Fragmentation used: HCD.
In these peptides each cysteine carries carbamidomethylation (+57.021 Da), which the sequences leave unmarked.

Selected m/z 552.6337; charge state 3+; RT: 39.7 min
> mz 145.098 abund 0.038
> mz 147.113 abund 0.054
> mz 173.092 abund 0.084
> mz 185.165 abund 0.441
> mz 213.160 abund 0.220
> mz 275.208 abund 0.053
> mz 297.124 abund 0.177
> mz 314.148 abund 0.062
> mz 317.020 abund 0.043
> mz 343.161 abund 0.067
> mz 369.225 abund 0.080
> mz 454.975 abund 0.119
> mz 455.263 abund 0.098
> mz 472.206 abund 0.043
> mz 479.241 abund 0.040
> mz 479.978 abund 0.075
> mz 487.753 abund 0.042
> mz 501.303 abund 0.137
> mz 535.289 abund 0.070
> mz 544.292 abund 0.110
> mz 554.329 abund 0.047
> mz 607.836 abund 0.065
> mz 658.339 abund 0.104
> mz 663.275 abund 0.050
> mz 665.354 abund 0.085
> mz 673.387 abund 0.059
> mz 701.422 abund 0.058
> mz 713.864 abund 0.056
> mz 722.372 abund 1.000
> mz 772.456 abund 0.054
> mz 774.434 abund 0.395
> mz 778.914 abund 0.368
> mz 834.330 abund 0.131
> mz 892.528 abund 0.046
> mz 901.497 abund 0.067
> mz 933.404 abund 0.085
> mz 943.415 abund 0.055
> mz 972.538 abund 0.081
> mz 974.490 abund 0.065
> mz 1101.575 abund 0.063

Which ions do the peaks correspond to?
722.37 y13^2, 185.17 a2, 778.91 y14^2, 213.16 b2, 501.30 y4, 665.35 y12^2, 972.54 y9, 343.16 internal-LND, 901.50 y8, 607.84 y11^2, 1101.58 y10, 701.42 y6, 713.86 y13-NH3^2, 147.11 y1, 772.46 y7, 275.21 y2, 472.21 internal-NDLE

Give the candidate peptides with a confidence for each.
VLNDLEAEASLPEKK
Certainty: almost certain
Runners-up: none

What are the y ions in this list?
y1, y2, y4, y6, y7, y8, y9, y10, y11, y12, y13 and y14.

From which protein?
Nucleolar protein 16 (NOP16, Q9Y3C1), residues 93 to 107.

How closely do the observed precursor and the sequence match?
Expected m/z 552.6332; deviation +0.9 ppm.